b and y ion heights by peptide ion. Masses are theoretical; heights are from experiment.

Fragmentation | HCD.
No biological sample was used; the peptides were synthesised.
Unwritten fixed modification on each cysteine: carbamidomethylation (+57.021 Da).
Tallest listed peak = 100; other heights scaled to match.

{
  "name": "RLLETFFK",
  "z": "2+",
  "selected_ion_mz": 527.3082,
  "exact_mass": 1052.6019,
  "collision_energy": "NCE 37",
  "peaks": {"147.113": [70, "y1"],"256.663": [1, "b4(2+)"],"270.192": [3, "b2"],"294.181": [49, "y2"],"307.187": [2, "b5(2+)"],"383.277": [8, "b3"],"441.250": [6, "y3"],"512.319": [40, "b4"],"542.297": [6, "y4"],"613.367": [78, "b5"],"671.340": [1, "y5"],"760.435": [100, "b6"],"784.424": [2, "y6"],"897.508": [2, "y7"],"907.504": [26, "b7"]}
}

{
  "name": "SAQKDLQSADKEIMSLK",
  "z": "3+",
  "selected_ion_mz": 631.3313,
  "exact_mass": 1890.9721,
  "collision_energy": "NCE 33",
  "peaks": {"147.113": [100, "y1"],"159.076": [72, "b2"],"260.197": [28, "y2"],"287.135": [17, "b3"],"347.229": [28, "y3"],"424.749": [17, "y7(2+)"],"478.269": [17, "y4"],"517.781": [17, "y9(2+)"],"530.257": [17, "b5"],"561.297": [28, "y10(2+)"],"591.353": [17, "y5"],"625.326": [33, "y11(2+)"],"643.341": [22, "b6"],"651.320": [22, "b12(2+)"],"681.869": [17, "y12(2+)"],"707.862": [11, "b13(2+)"],"720.396": [28, "y6"],"739.382": [61, "y13(2+)"],"771.400": [17, "b7"],"773.383": [11, "b14(2+)"],"803.429": [72, "y14(2+)"],"816.898": [11, "b15(2+)"],"848.491": [11, "y7"],"867.459": [22, "y15(2+)"],"963.518": [28, "y8"],"1034.555": [28, "y9"],"1044.496": [22, "b10"],"1121.587": [17, "y10"]}
}

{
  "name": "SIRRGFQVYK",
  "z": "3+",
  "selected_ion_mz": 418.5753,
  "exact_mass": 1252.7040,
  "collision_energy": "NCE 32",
  "peaks": {"147.113": [17, "y1"],"201.123": [1, "b2"],"257.166": [2, "b4(2+)"],"285.677": [2, "b5(2+)"],"310.176": [8, "y2"],"357.224": [1, "b3"],"359.211": [13, "b6(2+)"],"409.245": [45, "y3"],"423.241": [100, "b7(2+)"],"472.775": [31, "b8(2+)"],"554.307": [13, "b9(2+)"],"717.415": [2, "b6"],"845.474": [3, "b7"],"944.542": [2, "b8"]}
}

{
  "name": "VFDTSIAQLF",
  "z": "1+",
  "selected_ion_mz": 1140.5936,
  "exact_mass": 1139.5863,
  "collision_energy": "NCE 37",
  "peaks": {"166.086": [43, "y1"],"247.144": [75, "b2"],"279.170": [15, "y2"],"362.171": [100, "b3"],"463.219": [31, "b4"],"550.251": [18, "b5"],"663.335": [8, "b6"],"734.372": [3, "b7"]}
}

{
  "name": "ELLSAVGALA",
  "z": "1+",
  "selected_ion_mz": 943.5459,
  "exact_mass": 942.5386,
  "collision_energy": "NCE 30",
  "peaks": {"203.139": [23, "y2"],"243.134": [100, "b2"],"274.176": [4, "y3"],"331.198": [10, "y4"],"356.218": [58, "b3"],"430.266": [30, "y5"],"443.250": [27, "b4"],"501.303": [4, "y6"],"514.287": [82, "b5"],"588.335": [6, "y7"],"613.356": [37, "b6"],"670.377": [45, "b7"],"741.414": [69, "b8"],"854.498": [8, "b9"]}
}